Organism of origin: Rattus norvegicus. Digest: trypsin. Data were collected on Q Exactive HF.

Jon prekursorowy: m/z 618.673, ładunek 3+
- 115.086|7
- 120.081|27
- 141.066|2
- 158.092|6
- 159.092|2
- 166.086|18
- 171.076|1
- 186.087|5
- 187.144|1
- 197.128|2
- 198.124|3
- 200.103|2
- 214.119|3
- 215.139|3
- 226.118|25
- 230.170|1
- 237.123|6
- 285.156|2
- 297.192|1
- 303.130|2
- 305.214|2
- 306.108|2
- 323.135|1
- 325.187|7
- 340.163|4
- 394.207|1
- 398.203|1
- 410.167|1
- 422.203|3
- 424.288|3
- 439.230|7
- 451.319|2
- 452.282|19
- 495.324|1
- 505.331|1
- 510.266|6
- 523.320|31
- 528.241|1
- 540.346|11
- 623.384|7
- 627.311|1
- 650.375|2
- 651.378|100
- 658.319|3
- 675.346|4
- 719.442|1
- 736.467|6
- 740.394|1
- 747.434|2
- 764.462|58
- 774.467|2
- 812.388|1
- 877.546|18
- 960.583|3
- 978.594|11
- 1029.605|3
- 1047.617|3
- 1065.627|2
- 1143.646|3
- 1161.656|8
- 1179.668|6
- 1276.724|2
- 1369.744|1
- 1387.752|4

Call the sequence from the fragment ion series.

The uncharged mass of the precursor at m/z 618.673 (3+) is 1852.997 Da.

y series (read from the C-terminus; start 19.018, water plus a proton):
y1 166.086: +147.068 = F
y2 237.123: +71.037 = A
y ion 675.346: +438.223 = residues not identified by this step
From: last y ion; to: whole peptide (MH+); difference: 1178.66 = residues not identified by this step

b-ion series, N-terminus onward, starting at 1.007 (a proton):
b1 452.282: +451.275 = F with the terminal +304.21
b2 523.320: +71.038 = A
b3 651.378: +128.058 = Q
b4 764.462: +113.084 = L/I
b5 877.546: +113.084 = L/I
b6 978.594: +101.048 = T
b7 1065.627: +87.033 = S
b8 1179.668: +114.041 = N
b9 1276.724: +97.056 = P

Joining the ladders at b 1276.724 and y 237.123: 341.16 = residues not identified by this step

These steps get as far as [TMTpro]-FAQLLTSNP{341.16}AF, leaving the gaps open. L stands for leucine or isoleucine, which have the same mass.

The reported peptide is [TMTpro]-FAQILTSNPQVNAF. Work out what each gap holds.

- QVN: calculated 341.170, observed 341.16
The peptide's calculated mass is 1853.001 Da.

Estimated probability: 0.99
Fragment assignments:
b(3): 651.378
b(4): 764.462
b(2): 523.320
immonium F: 120.081
internal PQ: 226.118
b(1): 452.282
b(5): 877.546
y(1): 166.086
b(6): 978.594
b(8)-H2O: 1161.656
internal PQV: 325.187
a(3): 623.384
internal NPQV: 439.230
a(4): 736.467
internal PQVNA: 510.266
b(8): 1179.668
y(2): 237.123
internal NA-CO: 158.092
internal NA: 186.087
b(10)-NH3: 1387.752
y(6): 675.346
internal NPQ: 340.163
y(6)-NH3: 658.319
b(7)-H2O: 1047.617
b(6)-H2O: 960.583
internal PQ-CO: 198.124
internal LT: 215.139
internal VN: 214.119
a(1): 424.288
b(4)-NH3: 747.434
b(9): 1276.724
b(7): 1065.627
cleaved tag: 305.214
internal LT-H2O: 197.128
internal VNA: 285.156
internal TSN: 303.130
internal AQ: 200.103
a(2): 495.324
internal LT-CO: 187.144